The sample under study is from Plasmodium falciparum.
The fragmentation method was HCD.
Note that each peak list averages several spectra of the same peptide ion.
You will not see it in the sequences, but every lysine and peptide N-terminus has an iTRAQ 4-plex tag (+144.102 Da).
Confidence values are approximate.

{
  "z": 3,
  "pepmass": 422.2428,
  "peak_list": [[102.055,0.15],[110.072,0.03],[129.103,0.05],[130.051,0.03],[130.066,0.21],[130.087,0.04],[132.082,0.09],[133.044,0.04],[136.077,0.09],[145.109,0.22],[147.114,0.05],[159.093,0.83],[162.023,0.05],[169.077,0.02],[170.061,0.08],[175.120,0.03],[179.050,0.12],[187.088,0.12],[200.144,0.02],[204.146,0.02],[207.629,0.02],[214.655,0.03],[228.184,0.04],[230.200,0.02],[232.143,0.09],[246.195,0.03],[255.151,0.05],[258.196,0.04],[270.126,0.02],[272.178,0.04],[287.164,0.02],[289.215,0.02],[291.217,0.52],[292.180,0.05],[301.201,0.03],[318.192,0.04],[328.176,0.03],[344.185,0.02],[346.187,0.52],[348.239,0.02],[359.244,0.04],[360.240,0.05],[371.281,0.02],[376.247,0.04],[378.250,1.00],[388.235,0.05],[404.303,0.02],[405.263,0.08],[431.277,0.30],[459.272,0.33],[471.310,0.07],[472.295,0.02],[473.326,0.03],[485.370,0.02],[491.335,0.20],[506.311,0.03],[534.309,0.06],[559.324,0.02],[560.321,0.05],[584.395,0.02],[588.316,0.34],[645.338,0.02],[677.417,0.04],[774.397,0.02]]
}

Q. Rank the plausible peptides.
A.
1. SNIEWLSK, probability 99%

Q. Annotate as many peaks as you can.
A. imm. E 102.055, tag ion 145.109, imm. W 159.093, a1+ 204.146, b1+ 232.143, y1+ 291.217, a2+ 318.192, b2-H2O+ 328.176, b2+ 346.187, y2-H2O+ 360.240, y2+ 378.250, a3+ 431.277, b3+ 459.272, y3-H2O+ 473.326, y3+ 491.335, a4+ 560.321, b4+ 588.316, y4+ 677.417, b5+ 774.397

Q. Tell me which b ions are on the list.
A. b1, b2, b3, b4 and b5.

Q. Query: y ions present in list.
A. y1, y2, y3 and y4.

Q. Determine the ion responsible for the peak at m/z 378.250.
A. m/z 378.250 represents y2+, namely the last 2 residues (SK), charge 1+.